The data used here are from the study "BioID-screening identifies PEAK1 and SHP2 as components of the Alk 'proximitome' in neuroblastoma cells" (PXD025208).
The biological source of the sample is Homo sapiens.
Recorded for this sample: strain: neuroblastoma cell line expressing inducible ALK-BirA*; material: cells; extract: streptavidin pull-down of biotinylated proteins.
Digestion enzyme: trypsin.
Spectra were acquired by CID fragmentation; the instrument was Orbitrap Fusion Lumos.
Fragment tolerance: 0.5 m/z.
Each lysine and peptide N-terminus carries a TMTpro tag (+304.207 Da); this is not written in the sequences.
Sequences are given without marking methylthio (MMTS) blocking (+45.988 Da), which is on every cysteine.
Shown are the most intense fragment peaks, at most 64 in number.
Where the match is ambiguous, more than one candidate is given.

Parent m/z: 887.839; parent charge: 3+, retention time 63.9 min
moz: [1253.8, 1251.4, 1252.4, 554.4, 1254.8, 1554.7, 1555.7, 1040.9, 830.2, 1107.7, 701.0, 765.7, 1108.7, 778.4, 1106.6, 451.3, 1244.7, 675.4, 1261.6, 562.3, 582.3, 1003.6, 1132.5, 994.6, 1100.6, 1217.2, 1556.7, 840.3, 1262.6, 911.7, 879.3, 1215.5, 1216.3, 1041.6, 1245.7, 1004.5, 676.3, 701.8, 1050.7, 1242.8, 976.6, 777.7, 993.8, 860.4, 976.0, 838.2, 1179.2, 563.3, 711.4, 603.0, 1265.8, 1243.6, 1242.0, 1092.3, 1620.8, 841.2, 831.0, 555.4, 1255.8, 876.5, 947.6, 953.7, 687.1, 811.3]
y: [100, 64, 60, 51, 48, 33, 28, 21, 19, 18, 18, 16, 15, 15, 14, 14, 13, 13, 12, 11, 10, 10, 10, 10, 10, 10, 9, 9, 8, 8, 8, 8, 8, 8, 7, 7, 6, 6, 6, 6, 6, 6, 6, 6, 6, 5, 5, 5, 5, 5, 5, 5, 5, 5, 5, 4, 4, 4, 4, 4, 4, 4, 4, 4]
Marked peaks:
- 451.3: y1
- 554.4: b5 2+
- 562.3: b3
- 563.3: b3 isotope
- 582.3: y2
- 603.0: b6 2+
- 675.4: b4
- 676.3: b4 isotope
- 701.0: b8 2+ or y12 3+
- 711.4: y3
- 765.7: b9 2+
- 830.2: b10 2+
- 840.3: y4
- 841.2: y4 isotope
- 911.7: b11 2+
- 976.0: b12 2+
- 1003.6: y5
- 1004.5: y5 isotope
- 1040.9: b13 2+
- 1050.7: y12 2+
- 1100.6: y13 2+
- 1106.6: b14 2+
- 1107.7: b5
- 1108.7: b5 isotope
- 1132.5: y6
- 1261.6: y7
- 1262.6: y7 isotope
- 1554.7: y10
- 1555.7: y10 isotope
Likeliest peptide: GTVIKPPVEEYEEMK, probability 99%
Modified residues: only the fixed ones
Chemical formula: C102[13C]21H200N20[15N]6O35S
Calculated monoisotopic mass: 2660.4917 Da
Intensity explained: 46%
Bond coverage: 12 of 14
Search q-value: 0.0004
Protein: Ankycorbin (RAI14, Q9P0K7)
Protein positions: 566-580
Organism: Homo sapiens
Measured neutral mass: 2660.495 Da